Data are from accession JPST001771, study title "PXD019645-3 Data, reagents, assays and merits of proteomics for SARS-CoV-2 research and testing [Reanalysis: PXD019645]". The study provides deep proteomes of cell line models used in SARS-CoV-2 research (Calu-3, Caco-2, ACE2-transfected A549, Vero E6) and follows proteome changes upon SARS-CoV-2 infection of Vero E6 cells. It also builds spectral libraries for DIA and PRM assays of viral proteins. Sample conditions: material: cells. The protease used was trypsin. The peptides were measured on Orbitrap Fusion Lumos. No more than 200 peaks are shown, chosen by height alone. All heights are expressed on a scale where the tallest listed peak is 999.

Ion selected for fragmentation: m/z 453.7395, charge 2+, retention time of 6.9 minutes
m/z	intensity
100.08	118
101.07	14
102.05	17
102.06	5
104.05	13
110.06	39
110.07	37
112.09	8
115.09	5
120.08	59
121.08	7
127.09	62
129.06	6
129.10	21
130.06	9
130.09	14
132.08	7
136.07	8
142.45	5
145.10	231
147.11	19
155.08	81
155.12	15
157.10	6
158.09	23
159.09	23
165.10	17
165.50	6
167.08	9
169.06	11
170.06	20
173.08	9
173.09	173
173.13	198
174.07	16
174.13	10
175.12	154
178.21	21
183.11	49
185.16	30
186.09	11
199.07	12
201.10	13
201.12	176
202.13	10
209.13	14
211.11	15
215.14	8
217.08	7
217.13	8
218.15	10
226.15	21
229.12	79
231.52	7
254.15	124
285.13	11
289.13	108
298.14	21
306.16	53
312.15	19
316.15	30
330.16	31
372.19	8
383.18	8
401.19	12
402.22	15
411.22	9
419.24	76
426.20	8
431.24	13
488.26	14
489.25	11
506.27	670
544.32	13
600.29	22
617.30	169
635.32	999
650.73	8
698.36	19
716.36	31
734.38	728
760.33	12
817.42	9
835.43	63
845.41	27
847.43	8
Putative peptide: ATVESIMR
Certainty: firm
Modified residues: none | Formula: C37H67N11O13S | Calculated monoisotopic mass: 905.4641 Da | Error: +0.4 ppm | Intensity explained: 83% | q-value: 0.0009 | Stretches of unproven order: none
Marked peaks: 102.05 immonium E, 104.05 immonium M, 112.09 immonium R-NH3, 145.10 a2, 155.08 b2-H2O, 158.09 y1-NH3, 173.09 b2, 173.13 internal TV-CO, 174.13 internal TV-CO M+1, 175.12 y1, 183.11 internal TV-H2O, 199.07 internal ES-H2O, 201.12 internal TV, 202.13 internal TV M+1, 211.11 internal VE-H2O, 217.08 internal ES, 229.12 internal VE, 254.15 b3-H2O, 289.13 y2-NH3, 298.14 internal VES-H2O, 306.16 y2, 312.15 internal TVE-H2O, 316.15 internal VES, 330.16 internal TVE, 402.22 y3-NH3, 419.24 y3, 488.26 y4-H2O, 489.25 y4-NH3, 506.27 y4, 617.30 y5-H2O, 635.32 y5, 734.38 y6, 817.42 y7-H2O, 835.43 y7